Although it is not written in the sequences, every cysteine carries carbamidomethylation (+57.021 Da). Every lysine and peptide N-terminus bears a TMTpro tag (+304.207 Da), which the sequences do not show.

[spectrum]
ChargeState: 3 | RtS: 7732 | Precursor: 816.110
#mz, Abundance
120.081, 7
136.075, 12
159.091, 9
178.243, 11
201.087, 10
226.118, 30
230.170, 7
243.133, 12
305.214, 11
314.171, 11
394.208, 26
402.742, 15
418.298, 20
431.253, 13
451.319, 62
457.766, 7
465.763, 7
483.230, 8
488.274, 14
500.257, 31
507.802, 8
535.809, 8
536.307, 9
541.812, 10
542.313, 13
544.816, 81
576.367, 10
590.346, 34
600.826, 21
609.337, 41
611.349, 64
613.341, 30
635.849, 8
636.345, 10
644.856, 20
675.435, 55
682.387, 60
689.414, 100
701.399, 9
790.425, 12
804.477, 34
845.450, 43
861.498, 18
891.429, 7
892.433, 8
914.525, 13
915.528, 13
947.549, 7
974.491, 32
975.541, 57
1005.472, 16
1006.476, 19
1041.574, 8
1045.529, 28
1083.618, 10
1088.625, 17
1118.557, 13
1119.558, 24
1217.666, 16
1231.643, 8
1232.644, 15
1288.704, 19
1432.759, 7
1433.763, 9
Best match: LTGVEGNLEALAEYACK
Confidence: 99%
Modified residues: only the fixed ones
Formula: C95[13C]14H178N22[15N]4O34S
Calculated mass: 2445.3071 Da
Intensity explained: 42%
Cleavages seen: 15 of 16
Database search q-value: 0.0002
Source protein: Alpha-catulin (CTNNAL1, Q9UBT7)
Fragment annotation:
- 136.075: imm(Y)
- 305.214: cleaved tag
- 314.171: internal-LEA
- 418.298: b1
- 451.319: y1
- 576.367: b3
- 611.349: y2
- 675.435: b4
- 682.387: y3
- 804.477: b5
- 845.450: y4
- 861.498: b6
- 947.549: a7
- 974.491: y5
- 975.541: b7
- 1045.529: y6
- 1088.625: b8
- 1217.666: b9
- 1288.704: b10

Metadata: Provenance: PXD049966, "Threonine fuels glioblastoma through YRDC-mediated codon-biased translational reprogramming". The sample was obtained from Homo sapiens. Experimental condition: strain: GSC456; material: glioblastoma stem cells; health: glioblastoma; fraction: 04. Proteolysis: trypsin. MS2 spectra: HCD, acquired on Orbitrap Fusion Lumos.